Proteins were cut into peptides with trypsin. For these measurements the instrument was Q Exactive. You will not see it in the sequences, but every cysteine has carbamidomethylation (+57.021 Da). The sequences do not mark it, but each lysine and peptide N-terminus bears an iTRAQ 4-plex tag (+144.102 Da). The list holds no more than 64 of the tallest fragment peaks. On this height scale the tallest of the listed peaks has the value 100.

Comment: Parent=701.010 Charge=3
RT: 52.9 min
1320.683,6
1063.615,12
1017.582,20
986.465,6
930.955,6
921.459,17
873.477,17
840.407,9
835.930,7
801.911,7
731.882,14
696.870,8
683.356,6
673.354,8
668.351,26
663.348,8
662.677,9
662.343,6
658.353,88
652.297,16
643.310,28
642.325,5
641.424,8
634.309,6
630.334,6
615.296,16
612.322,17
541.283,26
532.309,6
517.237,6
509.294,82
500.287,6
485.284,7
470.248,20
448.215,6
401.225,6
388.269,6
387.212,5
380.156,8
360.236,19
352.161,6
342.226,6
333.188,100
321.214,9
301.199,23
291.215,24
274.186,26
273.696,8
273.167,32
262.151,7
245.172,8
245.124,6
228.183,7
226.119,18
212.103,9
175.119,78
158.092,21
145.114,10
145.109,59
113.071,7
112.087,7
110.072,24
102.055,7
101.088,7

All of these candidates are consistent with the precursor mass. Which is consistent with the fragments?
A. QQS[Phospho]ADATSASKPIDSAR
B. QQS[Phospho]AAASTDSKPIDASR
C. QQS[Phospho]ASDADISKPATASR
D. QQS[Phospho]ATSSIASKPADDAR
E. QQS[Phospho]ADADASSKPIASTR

Select B (QQS[Phospho]AAASTDSKPIDASR). Matches among the b and y ions: 9 for A, 11 for B, 6 for C, 4 for D and 4 for E.

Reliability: very strong, 99%
Interpreted peaks: 112.087 -> R-NH3 immonium, 145.109 -> whole tag, 158.092 -> y1-NH3, 175.119 -> y1, 245.124 -> y2-NH3, 245.172 -> a1, 262.151 -> y2, 273.167 -> b1, 333.188 -> y3, 342.226 -> int(SK-H2O), 360.236 -> int(SK), 401.225 -> b2, 448.215 -> y4, 470.248 -> b3-H3PO4, 500.287 -> y8-H2O²⁺, 509.294 -> y8²⁺, 541.283 -> b4-H3PO4, 612.322 -> b5-H3PO4, 658.353 -> y6, 668.351 -> parent-H3PO4³⁺, 673.354 -> b11-H3PO4²⁺, 683.356 -> b6-H3PO4, 731.882 -> y13²⁺, 801.911 -> y15-H3PO4²⁺, 835.930 -> b14-H3PO4²⁺, 986.465 -> b9-H3PO4, 1017.582 -> y8, 1320.683 -> y11